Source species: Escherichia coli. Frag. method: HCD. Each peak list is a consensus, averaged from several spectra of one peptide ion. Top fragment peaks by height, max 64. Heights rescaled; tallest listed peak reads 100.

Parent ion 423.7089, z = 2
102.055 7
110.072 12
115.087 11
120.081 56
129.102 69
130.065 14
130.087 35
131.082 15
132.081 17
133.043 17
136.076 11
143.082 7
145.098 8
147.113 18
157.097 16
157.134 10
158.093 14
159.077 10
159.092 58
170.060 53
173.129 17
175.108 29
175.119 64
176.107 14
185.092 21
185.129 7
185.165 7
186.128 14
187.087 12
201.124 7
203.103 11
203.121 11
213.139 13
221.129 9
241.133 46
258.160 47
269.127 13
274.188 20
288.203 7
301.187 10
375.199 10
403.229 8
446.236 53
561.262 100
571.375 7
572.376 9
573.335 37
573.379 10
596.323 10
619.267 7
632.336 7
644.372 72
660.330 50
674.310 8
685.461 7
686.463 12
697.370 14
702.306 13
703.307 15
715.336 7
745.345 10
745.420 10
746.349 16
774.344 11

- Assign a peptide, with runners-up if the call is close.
  WVDAAER
Chance of being right: 0.99

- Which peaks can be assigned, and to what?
  immonium E = 102.055 | y1-17 = 158.093 | immonium W = 159.092 | y1 = 175.119 | a2 = 258.160 | y3 = 375.199 | y4 = 446.236 | y5 = 561.262 | y6 = 660.330

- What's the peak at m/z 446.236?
  The m/z 446.236 peak is y4, meaning the last 4 residues (AAER), charge 1+.